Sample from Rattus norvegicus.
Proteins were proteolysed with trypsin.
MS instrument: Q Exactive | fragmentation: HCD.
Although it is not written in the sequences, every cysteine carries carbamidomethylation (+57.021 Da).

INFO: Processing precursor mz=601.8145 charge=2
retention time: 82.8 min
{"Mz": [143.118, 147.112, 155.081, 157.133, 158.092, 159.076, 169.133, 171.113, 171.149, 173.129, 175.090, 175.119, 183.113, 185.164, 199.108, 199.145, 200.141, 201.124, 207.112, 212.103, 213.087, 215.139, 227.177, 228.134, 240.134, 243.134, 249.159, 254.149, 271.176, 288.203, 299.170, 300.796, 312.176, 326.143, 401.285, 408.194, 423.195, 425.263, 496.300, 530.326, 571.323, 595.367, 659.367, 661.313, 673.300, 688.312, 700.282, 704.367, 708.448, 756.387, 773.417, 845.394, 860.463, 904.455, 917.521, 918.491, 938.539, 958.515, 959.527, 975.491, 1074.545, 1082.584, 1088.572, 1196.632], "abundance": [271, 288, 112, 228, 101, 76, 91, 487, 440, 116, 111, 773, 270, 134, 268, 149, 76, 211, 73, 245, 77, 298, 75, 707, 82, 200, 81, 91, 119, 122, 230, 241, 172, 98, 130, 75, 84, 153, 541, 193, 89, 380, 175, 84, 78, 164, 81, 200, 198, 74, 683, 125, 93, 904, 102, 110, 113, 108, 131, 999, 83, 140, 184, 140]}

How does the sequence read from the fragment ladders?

The neutral mass calculated from the precursor m/z 601.8145 and charge 2+ is 1201.614 Da.

y ladder from the C-terminus, baseline water + proton = 19.018:
y1 175.119: +156.101 = R
y2 288.203: +113.084 = L/I
y3 401.285: +113.082 = L/I
y4 530.326: +129.041 = E
y5 659.367: +129.041 = E
y6 773.417: +114.050 = N
y7 904.455: +131.038 = M
y8 975.491: +71.036 = A
y9 1074.545: +99.054 = V
Step from the last y ion to MH+: 128.08 = a mass that would fit K, or Q, or A + G

b series, reading in from the N-terminus, initial value a proton (1.007):
b ion 228.134: +227.127 = a mass that would fit A + R, or L/I + N, or Q + V
b ion 299.170: +71.036 = A
b ion 673.300: +374.130 = an open gap

That gives <128.08>VAMNEELLR; these steps do not settle the rest. L is written for L/I.

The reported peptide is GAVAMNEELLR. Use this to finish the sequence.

- GA: calculated 128.059, observed 128.08
The peptide's calculated mass is 1201.613 Da.

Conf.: confident
Annotation: 975.491 = y8; 904.455 = y7; 175.119 = y1; 228.134 = b3; 773.417 = y6; 299.170 = b4; 530.326 = y4; 659.367 = y5; 401.285 = y3; 288.203 = y2; 271.176 = y2-NH3; 158.092 = y1-NH3; 1074.545 = y9; 673.300 = b7; 200.141 = a3; 756.387 = y6-NH3
Probably co-isolated: VVPTPNNGSTELVALHR/3 at m/z 602.00, with 199.145 = b2; 312.176 = y2; 425.263 = y3; 496.300 = y4; 595.367 = y5; 708.448 = y6; 938.539 = y8; 1196.632 = y11